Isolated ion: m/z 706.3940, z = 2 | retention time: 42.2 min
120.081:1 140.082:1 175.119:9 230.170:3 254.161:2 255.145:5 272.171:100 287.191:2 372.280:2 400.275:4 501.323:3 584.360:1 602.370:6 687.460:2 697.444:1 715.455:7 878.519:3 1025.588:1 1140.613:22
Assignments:
  175.12 y1 +R
  272.17 y2 +P
  287.19 b1 +[+229.1629]-G
  400.28 b2 +I
  501.32 b3 +T
  602.37 b4 +T
  715.46 b5 +I
  878.52 b6 +Y
  1025.59 b7 +F
  1140.61 b8 +D
  254.16 y2-H2O
  255.15 y2-NH3
  584.36 b4-H2O
  697.44 b5-H2O
  372.28 a2
  687.46 a5
  120.08 imm F
  230.17 tag ion
Proposed sequence: [+229.1629]-GITTIYFDPR
Assignment confidence: 0.99
PTMs: a TMT 6/10/11-plex tag on the N-terminus
Calculated monoisotopic mass: 1410.7710 Da
Matched intensity: 99%
Bonds covered: 9 of 9
From protein: Uncharacterized protein (DQK91_06875, A0A6P1ZLS8)
Position in protein: 227-236
Protein's organism: Oceanidesulfovibrio marinus
Observed mass: 1410.773 Da
Order taken from the database: none

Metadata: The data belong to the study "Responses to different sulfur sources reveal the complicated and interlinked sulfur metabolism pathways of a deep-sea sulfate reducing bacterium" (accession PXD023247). Sample origin: Oceanidesulfovibrio marinus. Experimental condition: run type: fraction series; strain: CS1; material: cells. Protein cleavage by trypsin. Measured on Q Exactive Plus (HCD).